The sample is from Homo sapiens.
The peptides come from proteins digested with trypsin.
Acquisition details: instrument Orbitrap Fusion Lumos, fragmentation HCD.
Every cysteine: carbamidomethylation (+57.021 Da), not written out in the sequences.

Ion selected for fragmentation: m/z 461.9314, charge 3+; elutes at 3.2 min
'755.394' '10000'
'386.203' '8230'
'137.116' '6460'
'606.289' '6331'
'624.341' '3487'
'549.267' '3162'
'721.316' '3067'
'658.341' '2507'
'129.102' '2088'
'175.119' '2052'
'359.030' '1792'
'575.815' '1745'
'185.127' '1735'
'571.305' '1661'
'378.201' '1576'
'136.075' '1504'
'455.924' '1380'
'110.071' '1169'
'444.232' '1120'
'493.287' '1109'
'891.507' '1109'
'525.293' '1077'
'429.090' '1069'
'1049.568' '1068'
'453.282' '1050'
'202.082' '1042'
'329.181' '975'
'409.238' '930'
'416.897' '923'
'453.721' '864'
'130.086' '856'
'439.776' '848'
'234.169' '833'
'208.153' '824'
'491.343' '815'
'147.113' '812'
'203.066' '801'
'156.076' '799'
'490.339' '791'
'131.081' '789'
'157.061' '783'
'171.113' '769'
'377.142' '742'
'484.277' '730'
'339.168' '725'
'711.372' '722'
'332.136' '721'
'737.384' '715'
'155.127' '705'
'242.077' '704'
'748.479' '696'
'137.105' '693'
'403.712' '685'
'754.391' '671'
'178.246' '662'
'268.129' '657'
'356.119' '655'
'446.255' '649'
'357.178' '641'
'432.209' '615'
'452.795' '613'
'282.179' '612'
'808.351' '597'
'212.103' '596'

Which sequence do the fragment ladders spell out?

Precursor: m/z 461.9314; charge: 3+; neutral mass: 1382.772 Da.

The y-ion series, read from the C-terminus, with a start of 19.018 (water plus a proton):
y1 185.127: +166.109 = R(+10.01)
y2 282.179: +97.052 = P
y4 484.277: +202.098 = tentatively T + T
y5 571.305: +87.028 = S
y6 658.341: +87.036 = S
y7 755.394: +97.053 = P
y8 891.507: +136.113 = K(+8.01)
y10 1049.568: +158.061 = a gap consistent with A + S, or G + T
From the final y ion to the full peptide (MH+): 334.21 = a gap (residues unknown)

The b series goes from the N-terminus, and its starting value is a proton (1.007):
b 234.169: +233.162 = a gap (residues unknown)
b 493.287: +259.118 = a gap consistent with C(+57.02) + V, or K + M, or M + Q

Between the cleavages of b 234.169 and y 1049.568, by the precursor mass: 101.05 = T

These singly charged ions give only part of the sequence: <233.162>T<158.061>K(+8.01)PSS<202.098>PR(+10.01).

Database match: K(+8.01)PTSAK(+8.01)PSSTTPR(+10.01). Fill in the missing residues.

233.162 = K(+8.01)P (calculated 233.162)
158.061 = SA (calculated 158.069)
202.098 = TT (calculated 202.095)
Calculated mass 1382.773 Da; observed 1382.772 Da.

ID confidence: 99%
Ion assignments: 755.394 y7, 624.341 y12(2+), 658.341 y6, 575.815 y11(2+), 185.127 y1, 571.305 y5, 378.201 y7(2+), 455.924 precursor-H2O(3+), 493.287 b5, 891.507 y8, 525.293 y10(2+), 1049.568 y10, 234.169 b2, 484.277 y4, 737.384 y7-H2O, 446.255 y8(2+), 357.178 internal PTSA, 282.179 y2